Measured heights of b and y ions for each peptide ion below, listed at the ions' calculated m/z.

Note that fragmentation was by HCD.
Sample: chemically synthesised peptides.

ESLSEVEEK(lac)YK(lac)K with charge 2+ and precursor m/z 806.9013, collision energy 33
147.113 <100>(y(1))  217.082 <41>(b(2))  330.166 <17>(b(3))  347.229 <60>(y(2))  510.292 <36>(y(3))  710.408 <35>(y(4))  839.451 <29>(y(5))  968.494 <23>(y(6))

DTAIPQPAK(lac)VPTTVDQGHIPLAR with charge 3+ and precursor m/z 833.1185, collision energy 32
175.119 <17>(y(1))  217.082 <14>(b(2))  246.156 <3>(y(2))  285.192 <1>(y(5)++)  288.119 <100>(b(3))  353.722 <1>(y(6)++)  359.240 <1>(y(3))  382.232 <3>(y(7)++)
401.203 <18>(b(4))  446.262 <4>(y(8)++)  456.293 <39>(y(4))  498.256 <1>(b(5))  503.775 <2>(y(9)++)  569.377 <6>(y(5))  603.833 <2>(y(11)++)  626.314 <2>(b(6))
646.348 <1>(b(12)++)  654.357 <2>(y(12)++)  702.883 <29>(y(13)++)  706.436 <3>(y(6))  752.418 <11>(y(14)++)  763.457 <9>(y(7))  803.920 <1>(b(15)++)  852.476 <2>(y(15)++)
887.994 <3>(y(16)++)  891.516 <15>(y(8))  936.521 <50>(y(17)++)  1000.550 <1>(y(18)++)  1006.543 <11>(y(9))  1021.531 <2>(b(19)++)  1049.076 <33>(y(19)++)  1070.058 <1>(b(20)++)
1093.589 <1>(b(10))  1105.611 <4>(y(10))  1105.618 <4>(y(20)++)  1190.642 <1>(b(11))  1191.661 <1>(y(22)++)  1206.659 <4>(y(11))  1307.707 <2>(y(12))  1404.759 <82>(y(13))
1503.828 <15>(y(14))  1703.944 <1>(y(15))  1774.981 <1>(y(16))  1872.034 <5>(y(17))

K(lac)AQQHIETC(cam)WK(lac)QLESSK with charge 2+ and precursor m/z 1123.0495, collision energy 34
147.113 <21>(y(1))  234.145 <44>(y(2))  272.160 <60>(b(2))  321.177 <100>(y(3))  400.219 <55>(b(3))  450.219 <72>(y(4))  528.278 <30>(b(4))  563.304 <80>(y(5))
665.337 <91>(b(5))  691.362 <72>(y(6))  778.421 <61>(b(6))  891.478 <26>(y(7))  907.463 <66>(b(7))  1008.511 <26>(b(8))  1077.557 <32>(y(8))

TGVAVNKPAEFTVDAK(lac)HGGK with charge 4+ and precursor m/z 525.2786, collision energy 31
131.081 <53>(y(3)++)  147.113 <32>(y(1))  159.076 <100>(b(2))  199.611 <4>(y(4)++)  204.134 <27>(y(2))  258.145 <46>(b(3))  261.156 <25>(y(3))  262.136 <7>(y(7)+++)
299.669 <5>(y(5)++)  329.182 <19>(b(4))  335.188 <12>(y(6)++)  384.224 <3>(b(8)++)  392.701 <12>(y(7)++)  398.215 <65>(y(4))  419.743 <9>(b(9)++)  428.250 <3>(b(5))
442.235 <19>(y(8)++)  476.909 <16>(y(13)+++)  484.264 <1>(b(10)++)  492.759 <22>(y(9)++)  557.621 <8>(y(15)+++)  566.293 <9>(y(10)++)  590.644 <6>(y(16)+++)  598.331 <22>(y(5))
608.322 <13>(b(12)++)  614.323 <33>(y(17)+++)  630.815 <12>(y(11)++)  647.346 <16>(y(18)+++)  666.333 <14>(y(12)++)  669.368 <25>(y(6))  714.859 <67>(y(13)++)  715.370 <42>(b(14)++)
778.907 <15>(y(14)++)  784.395 <87>(y(7))  835.928 <23>(y(15)++)  838.478 <9>(b(9))  883.463 <43>(y(8))  885.463 <8>(y(16)++)  920.981 <9>(y(17)++)  967.521 <2>(b(10))
984.511 <17>(y(9))  1131.579 <8>(y(10))  1428.712 <5>(y(13))  1429.732 <14>(b(14))

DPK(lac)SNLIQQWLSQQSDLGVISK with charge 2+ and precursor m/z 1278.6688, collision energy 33
147.113 <42>(y(1))  213.087 <12>(b(2))  234.145 <42>(y(2))  347.229 <35>(y(3))  413.203 <100>(b(3))  500.235 <17>(b(4))  503.319 <43>(y(5))  614.278 <29>(b(5))
616.403 <34>(y(6))  727.362 <84>(b(6))  731.430 <12>(y(7))  818.462 <27>(y(8))  840.446 <32>(b(7))  1161.611 <33>(y(11))  1274.695 <16>(y(12))  1460.774 <14>(y(13))
1482.759 <18>(b(12))  1588.833 <13>(y(14))

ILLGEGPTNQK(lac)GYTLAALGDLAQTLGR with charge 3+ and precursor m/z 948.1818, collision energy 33
175.119 <78>(y(1))  227.175 <5>(b(2))  526.324 <2>(b(5))  645.368 <11>(y(6))  758.452 <7>(y(7))  781.445 <3>(b(8))  895.488 <4>(b(9))  910.499 <7>(y(17)++)
930.500 <100>(y(9))  974.529 <5>(y(18)++)  985.533 <11>(b(19)++)  1043.584 <77>(y(10))  1114.621 <66>(y(11))  1185.659 <13>(y(12))  1298.743 <19>(y(13))  1399.790 <7>(y(14))

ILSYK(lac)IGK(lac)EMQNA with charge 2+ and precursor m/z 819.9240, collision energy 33
204.098 <82>(y(2))  227.175 <94>(b(2))  314.207 <100>(b(3))  332.156 <39>(y(3))  463.197 <21>(y(4))  477.271 <53>(b(4))  677.387 <93>(b(5))  790.471 <40>(b(6))
847.492 <20>(b(7))  1047.609 <25>(b(8))  1176.651 <32>(b(9))

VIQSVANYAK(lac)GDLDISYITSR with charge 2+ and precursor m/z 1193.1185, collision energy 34
175.119 <100>(y(1))  213.160 <23>(b(2))  262.151 <25>(y(2))  341.218 <44>(b(3))  363.199 <46>(y(3))  428.250 <26>(b(4))  476.283 <31>(y(4))  639.346 <22>(y(5))
726.378 <66>(y(6))  839.462 <77>(y(7))  954.489 <30>(y(8))  1067.573 <45>(y(9))  1239.622 <77>(y(11))  1439.738 <35>(y(12))  1510.775 <40>(y(13))

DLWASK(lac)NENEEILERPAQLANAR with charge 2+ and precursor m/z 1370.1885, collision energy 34
175.119 <57>(y(1))  360.199 <20>(y(3))  415.198 <31>(b(3))  431.236 <27>(y(4))  486.235 <16>(b(4))  544.320 <20>(y(5))  676.394 <22>(y(12)++)  840.469 <100>(y(8))
862.458 <25>(y(15)++)